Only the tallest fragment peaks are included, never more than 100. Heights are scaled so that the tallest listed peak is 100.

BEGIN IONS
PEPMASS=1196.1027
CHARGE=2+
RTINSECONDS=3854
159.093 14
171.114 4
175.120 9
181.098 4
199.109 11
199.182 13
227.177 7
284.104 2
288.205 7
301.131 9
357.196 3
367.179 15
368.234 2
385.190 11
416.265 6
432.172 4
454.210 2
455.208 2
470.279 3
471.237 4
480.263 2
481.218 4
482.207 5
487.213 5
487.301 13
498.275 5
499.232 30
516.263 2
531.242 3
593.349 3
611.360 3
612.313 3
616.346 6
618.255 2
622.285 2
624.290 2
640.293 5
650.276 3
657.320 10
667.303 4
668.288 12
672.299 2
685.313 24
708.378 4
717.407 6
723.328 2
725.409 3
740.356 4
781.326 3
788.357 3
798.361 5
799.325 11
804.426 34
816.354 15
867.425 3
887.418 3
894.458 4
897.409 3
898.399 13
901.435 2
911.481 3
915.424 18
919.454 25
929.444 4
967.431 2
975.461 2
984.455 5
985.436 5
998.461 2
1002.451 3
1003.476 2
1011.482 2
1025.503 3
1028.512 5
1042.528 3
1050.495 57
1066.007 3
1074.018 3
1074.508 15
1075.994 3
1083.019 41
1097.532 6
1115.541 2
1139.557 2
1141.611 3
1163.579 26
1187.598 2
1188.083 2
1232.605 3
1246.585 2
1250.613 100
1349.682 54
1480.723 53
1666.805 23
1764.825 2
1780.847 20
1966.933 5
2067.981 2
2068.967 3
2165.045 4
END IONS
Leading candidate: LIPTWNWMVSIMDSTEAQLR
Chance of being right: 99%
Other contenders: n/a
Explained intensity: 78%
Bonds covered: 18 of 19
From protein: E3 ubiquitin-protein ligase UBR5 (UBR5, O95071)
Protein's organism: Homo sapiens
Measured neutral mass: 2390.191 Da
Assignments: Imm-W = 159.09, int PT-CO = 171.11, y1 = 175.12, int PT-H2O = 181.10, int PT = 199.11, a2 = 199.18, b2 = 227.18, y2 = 288.21, int WN = 301.13, int PTW-H2O = 367.18, int PTW = 385.19, y3 = 416.27, int NWM = 432.17, y4-NH3 = 470.28, int WNW = 487.21, y4 = 487.30, int IPTW = 498.28, int PTWN = 499.23, int NWMV = 531.24, b5-H2O = 593.35, b5 = 611.36, y5 = 616.35, int WNWM = 618.26, int PTWNW = 685.31, b6-NH3 = 708.38, b6 = 725.41, y7 = 804.43, int PTWNWM = 816.35, b7-NH3 = 894.46, b7 = 911.48, y8 = 919.45, y16-NH3²⁺ = 975.46, b8-NH3 = 1025.50, b8 = 1042.53, y9 = 1050.50, y18-H2O²⁺ = 1074.02, y18-NH3²⁺ = 1074.51, y18²⁺ = 1083.02, y19²⁺ = 1139.56, y10 = 1163.58, parent-NH3²⁺ = 1187.60, y11-H2O = 1232.61, y11 = 1250.61, y12 = 1349.68, y13 = 1480.72, y14 = 1666.81, y15 = 1780.85, y16 = 1966.93, y17 = 2067.98, y17 iso1 = 2068.97, y18 = 2165.05

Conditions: Taxonomy: Homo sapiens. The peptides come from proteins digested with trypsin. Fragmentation technique: HCD.